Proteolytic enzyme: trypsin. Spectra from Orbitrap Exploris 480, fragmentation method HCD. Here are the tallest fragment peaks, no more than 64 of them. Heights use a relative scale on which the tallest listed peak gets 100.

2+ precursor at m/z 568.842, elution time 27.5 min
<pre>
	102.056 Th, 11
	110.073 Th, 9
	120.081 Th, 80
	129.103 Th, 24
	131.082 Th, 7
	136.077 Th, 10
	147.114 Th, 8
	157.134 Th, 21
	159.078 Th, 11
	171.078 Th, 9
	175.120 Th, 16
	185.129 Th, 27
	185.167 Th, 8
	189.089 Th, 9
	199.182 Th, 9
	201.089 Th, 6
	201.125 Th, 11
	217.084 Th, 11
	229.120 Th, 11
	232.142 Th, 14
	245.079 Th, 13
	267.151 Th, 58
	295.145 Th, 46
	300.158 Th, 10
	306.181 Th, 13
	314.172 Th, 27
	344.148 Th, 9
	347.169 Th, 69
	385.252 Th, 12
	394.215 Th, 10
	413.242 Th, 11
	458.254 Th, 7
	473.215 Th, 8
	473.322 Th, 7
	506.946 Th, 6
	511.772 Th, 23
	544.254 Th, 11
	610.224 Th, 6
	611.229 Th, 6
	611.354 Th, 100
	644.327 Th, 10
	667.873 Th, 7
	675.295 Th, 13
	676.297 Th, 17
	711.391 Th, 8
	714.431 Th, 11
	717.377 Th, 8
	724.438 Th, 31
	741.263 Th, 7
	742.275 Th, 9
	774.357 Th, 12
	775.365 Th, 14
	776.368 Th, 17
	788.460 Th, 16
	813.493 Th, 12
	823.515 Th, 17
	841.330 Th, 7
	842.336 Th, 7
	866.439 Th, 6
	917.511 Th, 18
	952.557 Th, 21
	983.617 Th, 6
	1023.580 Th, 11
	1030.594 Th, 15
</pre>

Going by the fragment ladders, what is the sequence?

Neutral precursor mass: 1135.669 Da, from m/z 568.842 at charge 2+.

The y-ion series, read from the C-terminus, with a start of 19.018 (water plus a proton):
y1 175.120: +156.102 = R
y(n) 611.354: +436.234 = unidentified residues
y(n) 724.438: +113.084 = L/I
y(n) 823.515: +99.077 = V
y(n) 952.557: +129.042 = E
y(n) 1023.580: +71.023 = A
Final y -> MH+: 113.10 = L/I

Reading the b ions from the N-terminus, with a proton (1.007) as the start:
b2 185.129: +184.122 = a gap consistent with A + L/I
b3 314.172: +129.043 = E
b4 413.242: +99.070 = V

That gives LAEVL<gap 436.234>R; these steps do not settle the rest. L is written for L/I.

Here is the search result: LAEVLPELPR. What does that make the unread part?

436.234: PELP, 436.232 by calculation
Whole peptide: calculated 1135.660 Da, measured 1135.669.

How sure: 0.99
Fragment ions:
175.120 → y_1
611.354 → y_5
306.181 → y_5²⁺
724.438 → y_6
823.515 → y_7
952.557 → y_8
1023.580 → y_9
185.129 → b_2
314.172 → b_3
413.242 → b_4
157.134 → a_2
300.158 → int. AEV
102.056 → Imm-E